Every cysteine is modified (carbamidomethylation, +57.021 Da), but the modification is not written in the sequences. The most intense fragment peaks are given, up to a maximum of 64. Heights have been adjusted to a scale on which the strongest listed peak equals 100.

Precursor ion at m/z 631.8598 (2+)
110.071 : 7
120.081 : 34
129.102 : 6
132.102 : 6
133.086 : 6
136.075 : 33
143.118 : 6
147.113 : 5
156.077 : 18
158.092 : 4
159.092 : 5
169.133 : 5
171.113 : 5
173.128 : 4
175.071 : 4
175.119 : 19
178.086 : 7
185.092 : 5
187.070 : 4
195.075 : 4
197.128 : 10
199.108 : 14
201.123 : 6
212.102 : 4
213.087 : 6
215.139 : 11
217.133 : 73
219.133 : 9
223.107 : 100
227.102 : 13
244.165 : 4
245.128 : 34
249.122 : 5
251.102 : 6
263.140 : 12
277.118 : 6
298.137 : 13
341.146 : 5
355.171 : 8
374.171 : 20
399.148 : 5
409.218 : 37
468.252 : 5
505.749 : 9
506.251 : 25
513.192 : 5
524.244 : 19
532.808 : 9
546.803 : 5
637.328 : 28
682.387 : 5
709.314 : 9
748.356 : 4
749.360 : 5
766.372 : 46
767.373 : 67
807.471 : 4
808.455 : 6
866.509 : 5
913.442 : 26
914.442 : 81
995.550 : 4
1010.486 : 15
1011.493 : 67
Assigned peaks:
m/z 156.08: y1 +H
m/z 355.17: y3 +AQ
m/z 866.51: y8
m/z 995.55: y9 +E
m/z 546.80: y10²⁺ +P
m/z 171.11: b2 +VA
m/z 468.25: b5 +PEA
m/z 682.39: b7 +LT
m/z 143.12: a2
m/z 110.07: imm(H)
Potential peptides:
1. VAPEALTLLAQH (90%)
Calculated monoisotopic mass: 1261.7030 Da
Intensity explained: 7%
Precursor neutral mass: 1261.705 Da
Peptide ends: one end was not made by the enzyme
Order not fixed by the main ion series: V1-A2, L6-T7, A10-Q11

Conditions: The digesting enzyme was trypsin. Instrument: Q Exactive; fragmentation: HCD.